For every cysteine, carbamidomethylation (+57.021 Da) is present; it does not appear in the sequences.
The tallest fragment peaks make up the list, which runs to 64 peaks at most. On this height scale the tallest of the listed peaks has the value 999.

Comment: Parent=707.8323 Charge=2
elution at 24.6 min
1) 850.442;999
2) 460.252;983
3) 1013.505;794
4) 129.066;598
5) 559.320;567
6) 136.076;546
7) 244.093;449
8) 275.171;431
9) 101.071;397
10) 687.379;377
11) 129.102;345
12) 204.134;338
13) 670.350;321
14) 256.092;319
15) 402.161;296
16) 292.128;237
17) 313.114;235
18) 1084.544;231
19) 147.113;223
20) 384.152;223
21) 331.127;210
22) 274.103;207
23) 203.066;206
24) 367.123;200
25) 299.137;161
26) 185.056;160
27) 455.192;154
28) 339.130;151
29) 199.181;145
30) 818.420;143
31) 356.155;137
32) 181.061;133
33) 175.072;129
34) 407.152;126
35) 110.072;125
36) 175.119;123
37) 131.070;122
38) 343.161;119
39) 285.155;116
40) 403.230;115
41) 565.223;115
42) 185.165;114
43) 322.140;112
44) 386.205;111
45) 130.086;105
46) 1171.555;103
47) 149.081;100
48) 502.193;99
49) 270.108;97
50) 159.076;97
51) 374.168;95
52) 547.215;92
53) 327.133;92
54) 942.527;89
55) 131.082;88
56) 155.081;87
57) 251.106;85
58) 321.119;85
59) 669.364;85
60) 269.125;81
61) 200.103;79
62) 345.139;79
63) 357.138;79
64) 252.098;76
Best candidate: GADSAYYQVGQAGK
Conf.: confident, 99%
Lower-ranked matches: nothing close
Formula: C61H91N17O22
Precursor mass error: -1.7 ppm
Intensity explained: 81%
Neutral mass: 1413.650 Da
Assigned peaks:
1) 850.442;999 "y8"
2) 460.252;983 "y5"
3) 1013.505;794 "y9"
4) 129.066;598 "b2"
5) 559.320;567 "y6"
6) 136.076;546 "imm(Y)"
7) 244.093;449 "b3"
8) 275.171;431 "y3"
9) 101.071;397 "a2"
10) 687.379;377 "y7"
11) 129.102;345 "y1-H2O"
12) 204.134;338 "y2"
13) 670.350;321 "y7-NH3"
14) 256.092;319 "int ADS-H2O"
15) 402.161;296 "b5"
16) 292.128;237 "int YQ"
17) 313.114;235 "b4-H2O"
18) 1084.544;231 "y10"
19) 147.113;223 "y1"
20) 384.152;223 "b5-H2O"
21) 331.127;210 "b4"
22) 274.103;207 "int ADS"
23) 203.066;206 "int DS"
24) 367.123;200 "unknown"
25) 299.137;161 "int YY-CO"
26) 185.056;160 "int DS-H2O"
27) 455.192;154 "int YYQ"
28) 339.130;151 "unknown"
29) 199.181;145 "unknown"
30) 818.420;143 "unknown"
31) 356.155;137 "unknown"
32) 181.061;133 "unknown"
33) 175.072;129 "int DS-CO"
34) 407.152;126 "unknown"
35) 110.072;125 "unknown"
36) 175.119;123 "unknown"
37) 131.070;122 "unknown"
38) 343.161;119 "unknown"
39) 285.155;116 "int QVG"
40) 403.230;115 "y4"
41) 565.223;115 "b6"
42) 185.165;114 "unknown"
43) 322.140;112 "int SAY"
44) 386.205;111 "y4-NH3"
45) 130.086;105 "y1-NH3"
46) 1171.555;103 "unknown"
47) 149.081;100 "unknown"
48) 502.193;99 "unknown"
49) 270.108;97 "unknown"
50) 159.076;97 "int SA"
51) 374.168;95 "a5"
52) 547.215;92 "b6-H2O"
53) 327.133;92 "int YY"
54) 942.527;89 "unknown"
55) 131.082;88 "int SA-CO"
56) 155.081;87 "unknown"
57) 251.106;85 "unknown"
58) 321.119;85 "unknown"
59) 669.364;85 "unknown"
60) 269.125;81 "unknown"
61) 200.103;79 "int QA"
62) 345.139;79 "int ADSA"
63) 357.138;79 "unknown"
64) 252.098;76 "unknown"

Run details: The sample was sourced from Mus musculus. Streptavidin bead pull-down of biotinylated proteins from TurboID-MFN2 expressing cells; LC-MS/MS on Q Exactive. Conditions of this sample: strain: B16F10; material: cells; genotype: stable expression of TurboID-MFN2; extract: streptavidin pull-down of biotinylated proteins. enzyme=trypsin. Run on Q Exactive, fragmented with HCD.